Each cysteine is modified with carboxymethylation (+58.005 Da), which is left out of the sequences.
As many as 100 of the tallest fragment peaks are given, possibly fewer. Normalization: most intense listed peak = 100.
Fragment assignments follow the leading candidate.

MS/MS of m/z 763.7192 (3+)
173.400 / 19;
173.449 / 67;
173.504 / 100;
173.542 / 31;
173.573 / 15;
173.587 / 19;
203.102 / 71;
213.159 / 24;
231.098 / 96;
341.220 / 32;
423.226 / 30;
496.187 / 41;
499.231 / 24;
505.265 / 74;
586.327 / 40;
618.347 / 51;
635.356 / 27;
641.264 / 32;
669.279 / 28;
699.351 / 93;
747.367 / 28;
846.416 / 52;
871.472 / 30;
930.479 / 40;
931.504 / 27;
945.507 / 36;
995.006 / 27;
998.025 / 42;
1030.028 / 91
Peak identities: 341.220 (y3 +PPK), 699.351 (y6 +PM[Oxidation]N), 846.416 (y7 +F), 930.479 (y16^2), 1030.028 (y19^2 +AGA), 231.098 (b2 +TE), 998.025 (y19-CH4SO^2), 203.102 (a2)
Shortlist:
1. TEAGATLTVKEDQVFPM[Oxidation]NPPK - 90%
Modifications: oxidation on M17; Theoretical neutral mass: 2288.1358 Da; Error: -0.0 ppm; Matched intensity: 40%; Bonds covered: 5 of 20; Residues the ladder does not order: T1-E2, A3-A5, T6-V14, P16-N18, P19-K21

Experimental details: The sample analysed here came from Sus scrofa. Experimental condition: material: vocal fold; treatment: native (not decellularized). Proteolysis was carried out with trypsin. For these measurements the instrument was Orbitrap Fusion.